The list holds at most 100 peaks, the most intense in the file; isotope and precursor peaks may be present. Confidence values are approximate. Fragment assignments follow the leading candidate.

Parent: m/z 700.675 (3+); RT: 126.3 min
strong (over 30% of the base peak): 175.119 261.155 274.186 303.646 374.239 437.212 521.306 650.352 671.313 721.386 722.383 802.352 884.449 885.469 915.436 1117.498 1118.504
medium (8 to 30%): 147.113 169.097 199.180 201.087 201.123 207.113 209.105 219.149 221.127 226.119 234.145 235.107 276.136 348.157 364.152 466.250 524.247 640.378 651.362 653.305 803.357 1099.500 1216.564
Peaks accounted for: 147.113 is y(1) +K, 261.155 is y(2) +N, 374.239 is y(3) +L, 521.306 is y(4) +F, 650.352 is y(5) +E, 721.386 is y(6) +A, 884.449 is y(7) +Y, 437.212 is b(4), 524.247 is b(5) +S, 671.313 is b(6) +F, 802.352 is b(7) +M, 915.436 is b(8) +L, 1117.498 is b(10) +SD, 1216.564 is b(11) +V, 653.305 is b(6)-H2O, 201.123 is a(2), 201.087 is internal AE, 207.113 is internal SF-CO, 235.107 is internal SF, 348.157 is internal AEF, 364.152 is internal YAE, 722.383 is y(6) 13C, 803.357 is b(7) 13C, 1118.504 is b(10) 13C
Likeliest peptide: DIAHSFMLSDVYAEFLNK [firm]
PTMs: none; Share of listed intensity explained: 73%; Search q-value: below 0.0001; Organism: Streptococcus mutans; Observed mass: 2099.003 Da; Order not shown by the fragments: D1-H4, S9-D10

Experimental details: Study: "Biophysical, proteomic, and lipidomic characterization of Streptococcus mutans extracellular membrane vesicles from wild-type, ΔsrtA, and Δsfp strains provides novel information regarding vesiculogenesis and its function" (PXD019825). Derived from Streptococcus mutans serotype C. Recorded for this sample: material: cytoplasmic membrane; medium: Terleckyj defined medium; genotype: sfp deletion. The digestion used trypsin. These spectra were measured on Q Exactive HF.